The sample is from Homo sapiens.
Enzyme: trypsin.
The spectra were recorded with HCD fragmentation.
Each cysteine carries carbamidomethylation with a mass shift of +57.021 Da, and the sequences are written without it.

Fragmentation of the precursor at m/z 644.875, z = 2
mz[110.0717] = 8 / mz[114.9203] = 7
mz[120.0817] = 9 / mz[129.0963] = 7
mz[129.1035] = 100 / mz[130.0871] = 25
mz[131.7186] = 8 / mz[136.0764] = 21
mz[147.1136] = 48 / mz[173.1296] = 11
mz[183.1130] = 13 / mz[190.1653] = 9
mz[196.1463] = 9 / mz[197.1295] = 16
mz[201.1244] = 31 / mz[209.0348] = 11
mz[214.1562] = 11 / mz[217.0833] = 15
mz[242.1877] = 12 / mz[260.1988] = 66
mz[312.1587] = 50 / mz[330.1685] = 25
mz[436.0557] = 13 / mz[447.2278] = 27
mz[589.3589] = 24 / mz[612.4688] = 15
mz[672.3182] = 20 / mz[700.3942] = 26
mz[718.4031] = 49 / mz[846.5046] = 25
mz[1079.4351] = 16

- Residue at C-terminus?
  Lysine, written K.

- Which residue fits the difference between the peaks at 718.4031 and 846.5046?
  The interval measures 128.1015 and matches lysine (K), residue mass 128.0950.

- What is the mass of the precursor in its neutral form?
  1287.735 Da; that is (m/z − 1.00728) times 2.

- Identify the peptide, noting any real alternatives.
    LSELKETVELK (0.99)

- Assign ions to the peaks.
  y1-H2O at 129.1035 | y1-NH3 at 130.0871 | y1 at 147.1136 | a2 at 173.1296 | b2-H2O at 183.1130 | b2 at 201.1244 | internal SE at 217.0833 | y2-H2O at 242.1877 | y2 at 260.1988 | b3-H2O at 312.1587 | b3 at 330.1685 | y5 at 589.3589 | b6 at 700.3942 | y6 at 718.4031 | y7 at 846.5046

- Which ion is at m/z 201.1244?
  The signal at m/z 201.1244 is annotated b2: the first 2 residues (LS), charge 1+.

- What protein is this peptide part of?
  Golgin subfamily A member 2 (GOLGA2, Q08379), residues 591 to 601.

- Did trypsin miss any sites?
  The sequence shows 1: after K5.

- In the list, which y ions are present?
  y1, y2, y5, y6 and y7.